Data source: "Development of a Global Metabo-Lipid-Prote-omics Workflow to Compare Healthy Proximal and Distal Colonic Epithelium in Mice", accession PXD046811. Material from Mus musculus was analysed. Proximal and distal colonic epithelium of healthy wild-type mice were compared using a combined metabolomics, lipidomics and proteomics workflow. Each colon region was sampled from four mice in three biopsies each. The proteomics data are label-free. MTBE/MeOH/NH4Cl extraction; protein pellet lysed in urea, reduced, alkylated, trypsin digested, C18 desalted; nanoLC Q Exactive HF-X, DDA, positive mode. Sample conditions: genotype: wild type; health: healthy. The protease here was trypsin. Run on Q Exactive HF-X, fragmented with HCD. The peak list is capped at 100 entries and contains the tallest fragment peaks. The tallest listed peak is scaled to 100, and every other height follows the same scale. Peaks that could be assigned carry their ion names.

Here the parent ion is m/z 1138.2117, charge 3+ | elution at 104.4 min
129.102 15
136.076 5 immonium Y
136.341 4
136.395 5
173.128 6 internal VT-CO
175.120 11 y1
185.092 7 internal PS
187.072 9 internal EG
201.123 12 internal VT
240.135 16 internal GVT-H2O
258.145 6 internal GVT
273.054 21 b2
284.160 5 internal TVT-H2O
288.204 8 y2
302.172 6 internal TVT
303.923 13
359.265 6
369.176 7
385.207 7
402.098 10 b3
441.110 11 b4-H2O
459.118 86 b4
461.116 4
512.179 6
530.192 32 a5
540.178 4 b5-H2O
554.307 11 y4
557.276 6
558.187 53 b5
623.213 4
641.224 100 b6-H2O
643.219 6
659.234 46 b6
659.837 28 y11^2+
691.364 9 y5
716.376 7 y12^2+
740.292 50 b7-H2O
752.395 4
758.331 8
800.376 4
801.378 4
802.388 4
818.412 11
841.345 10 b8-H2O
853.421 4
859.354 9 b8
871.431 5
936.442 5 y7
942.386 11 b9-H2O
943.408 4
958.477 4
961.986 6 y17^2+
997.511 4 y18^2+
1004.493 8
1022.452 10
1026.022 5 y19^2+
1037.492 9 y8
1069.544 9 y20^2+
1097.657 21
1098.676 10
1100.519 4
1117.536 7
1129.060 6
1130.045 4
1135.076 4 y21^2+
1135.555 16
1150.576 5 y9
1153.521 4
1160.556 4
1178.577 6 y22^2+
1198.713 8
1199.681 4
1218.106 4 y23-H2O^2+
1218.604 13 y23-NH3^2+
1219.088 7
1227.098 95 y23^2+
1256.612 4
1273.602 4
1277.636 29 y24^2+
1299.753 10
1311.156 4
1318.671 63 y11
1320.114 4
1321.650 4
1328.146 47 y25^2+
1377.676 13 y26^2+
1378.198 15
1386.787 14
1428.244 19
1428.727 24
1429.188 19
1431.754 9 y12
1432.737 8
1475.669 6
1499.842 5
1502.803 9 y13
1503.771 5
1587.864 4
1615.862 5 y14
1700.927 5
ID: C[Pyro-carbamidomethyl]EEGVTVTTPSMSGAGSYLALPALTNMHHELR, 75%